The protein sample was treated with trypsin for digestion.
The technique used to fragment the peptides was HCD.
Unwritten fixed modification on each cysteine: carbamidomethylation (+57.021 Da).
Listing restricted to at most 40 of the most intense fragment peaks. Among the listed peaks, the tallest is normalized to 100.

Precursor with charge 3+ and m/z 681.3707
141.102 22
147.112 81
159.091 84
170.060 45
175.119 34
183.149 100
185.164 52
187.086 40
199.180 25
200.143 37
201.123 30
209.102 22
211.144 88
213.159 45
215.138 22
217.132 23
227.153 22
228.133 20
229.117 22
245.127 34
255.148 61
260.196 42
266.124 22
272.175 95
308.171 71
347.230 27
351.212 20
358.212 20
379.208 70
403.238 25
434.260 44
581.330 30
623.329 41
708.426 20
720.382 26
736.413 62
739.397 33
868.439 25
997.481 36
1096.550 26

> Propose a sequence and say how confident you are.
LGHAPFIPLVEESAFSSLK
P(correct): 99%

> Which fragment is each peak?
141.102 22 ?
147.112 81 y_1
159.091 84 ?
170.060 45 ?
175.119 34 ?
183.149 100 ?
185.164 52 ?
187.086 40 ?
199.180 25 ?
200.143 37 ?
201.123 30 ?
209.102 22 ?
211.144 88 ?
213.159 45 ?
215.138 22 ?
217.132 23 ?
227.153 22 ?
228.133 20 ?
229.117 22 ?
245.127 34 ?
255.148 61 ?
260.196 42 y_2
266.124 22 GHA internal
272.175 95 ?
308.171 71 b_3
347.230 27 y_3
351.212 20 a_4
358.212 20 PFI internal
379.208 70 b_4
403.238 25 ?
434.260 44 y_4
581.330 30 y_5
623.329 41 b_6
708.426 20 ?
720.382 26 ?
736.413 62 b_7
739.397 33 y_7
868.439 25 y_8
997.481 36 y_9
1096.550 26 y_10

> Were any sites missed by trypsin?
Missed cleavages: none.

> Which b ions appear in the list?
b3, b4, b6 and b7.

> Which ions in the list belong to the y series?
y1, y2, y3, y4, y5, y7, y8, y9 and y10.